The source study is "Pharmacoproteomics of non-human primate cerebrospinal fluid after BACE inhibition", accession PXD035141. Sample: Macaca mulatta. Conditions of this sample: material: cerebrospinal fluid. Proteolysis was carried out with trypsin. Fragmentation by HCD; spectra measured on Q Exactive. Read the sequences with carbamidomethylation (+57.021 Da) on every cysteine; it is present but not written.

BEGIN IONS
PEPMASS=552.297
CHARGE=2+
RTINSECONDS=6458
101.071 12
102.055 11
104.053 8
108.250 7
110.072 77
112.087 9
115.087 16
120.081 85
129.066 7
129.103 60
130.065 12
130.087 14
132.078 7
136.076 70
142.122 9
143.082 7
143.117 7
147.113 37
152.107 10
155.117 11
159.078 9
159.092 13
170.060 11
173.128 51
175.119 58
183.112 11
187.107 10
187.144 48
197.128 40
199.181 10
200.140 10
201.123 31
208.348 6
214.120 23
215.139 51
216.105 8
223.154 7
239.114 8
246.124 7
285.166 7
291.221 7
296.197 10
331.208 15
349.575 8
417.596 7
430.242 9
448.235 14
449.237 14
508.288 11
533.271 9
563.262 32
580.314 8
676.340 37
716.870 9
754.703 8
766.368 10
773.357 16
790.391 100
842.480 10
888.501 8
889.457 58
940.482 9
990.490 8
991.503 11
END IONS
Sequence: LTVNLDCLR, probability 50%; alternatively LTVNLDCIR, probability 50%
These differ only by I and L, which have the same mass.
Neutral mass: 1102.579 Da
Fragment annotation for the first candidate: 175.12 y1 | 448.24 y3 | 563.26 y4 | 676.34 y5 | 790.39 y6 | 889.46 y7 | 215.14 b2 | 773.36 y6-NH3 | 197.13 b2-H2O | 296.20 b3-H2O | 187.14 a2 | 112.09 imm R-NH3